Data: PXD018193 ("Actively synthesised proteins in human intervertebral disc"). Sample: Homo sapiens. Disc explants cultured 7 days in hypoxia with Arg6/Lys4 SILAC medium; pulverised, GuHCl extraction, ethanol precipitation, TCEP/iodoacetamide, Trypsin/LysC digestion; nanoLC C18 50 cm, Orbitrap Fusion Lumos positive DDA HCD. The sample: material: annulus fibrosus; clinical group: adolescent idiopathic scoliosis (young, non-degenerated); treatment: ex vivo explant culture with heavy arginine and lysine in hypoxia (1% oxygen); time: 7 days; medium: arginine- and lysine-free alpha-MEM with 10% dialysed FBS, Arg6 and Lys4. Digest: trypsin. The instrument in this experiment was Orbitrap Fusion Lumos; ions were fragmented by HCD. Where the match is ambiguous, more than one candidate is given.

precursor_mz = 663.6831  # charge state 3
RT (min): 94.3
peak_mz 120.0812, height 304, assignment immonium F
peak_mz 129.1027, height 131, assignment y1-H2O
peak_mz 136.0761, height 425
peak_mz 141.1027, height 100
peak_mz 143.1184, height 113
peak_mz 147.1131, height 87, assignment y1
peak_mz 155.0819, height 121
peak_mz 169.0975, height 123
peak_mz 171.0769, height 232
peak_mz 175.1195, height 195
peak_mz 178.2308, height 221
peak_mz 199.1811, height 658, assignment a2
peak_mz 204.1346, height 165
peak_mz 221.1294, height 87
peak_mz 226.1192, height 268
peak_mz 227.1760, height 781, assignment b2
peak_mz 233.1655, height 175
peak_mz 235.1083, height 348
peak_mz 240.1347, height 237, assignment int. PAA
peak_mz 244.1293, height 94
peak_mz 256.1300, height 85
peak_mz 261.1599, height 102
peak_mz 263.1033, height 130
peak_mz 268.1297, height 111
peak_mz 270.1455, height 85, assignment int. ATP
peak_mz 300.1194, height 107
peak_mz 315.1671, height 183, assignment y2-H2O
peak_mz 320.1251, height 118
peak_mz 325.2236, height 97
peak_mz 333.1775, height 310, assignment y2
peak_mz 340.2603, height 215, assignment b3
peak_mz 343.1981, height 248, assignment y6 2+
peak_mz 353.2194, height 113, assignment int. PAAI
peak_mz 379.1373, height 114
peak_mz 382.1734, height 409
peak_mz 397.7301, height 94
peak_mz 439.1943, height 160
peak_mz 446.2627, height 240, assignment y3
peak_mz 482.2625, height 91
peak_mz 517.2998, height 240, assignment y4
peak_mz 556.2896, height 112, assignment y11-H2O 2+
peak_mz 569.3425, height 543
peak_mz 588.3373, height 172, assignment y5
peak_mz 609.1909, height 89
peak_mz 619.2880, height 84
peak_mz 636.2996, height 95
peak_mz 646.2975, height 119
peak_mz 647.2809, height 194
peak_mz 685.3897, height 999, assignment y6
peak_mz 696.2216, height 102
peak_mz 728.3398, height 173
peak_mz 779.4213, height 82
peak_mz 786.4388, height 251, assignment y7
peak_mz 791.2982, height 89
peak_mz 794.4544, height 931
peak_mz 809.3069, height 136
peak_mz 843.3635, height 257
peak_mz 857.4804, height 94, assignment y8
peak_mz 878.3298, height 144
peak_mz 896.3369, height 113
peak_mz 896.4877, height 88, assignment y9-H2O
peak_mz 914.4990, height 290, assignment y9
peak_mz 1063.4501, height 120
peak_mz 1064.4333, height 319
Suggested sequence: LLLFSDGNSQGATPAAIE[+57.0215]K
Match confidence: 75%
Could also be: something else, probability 25%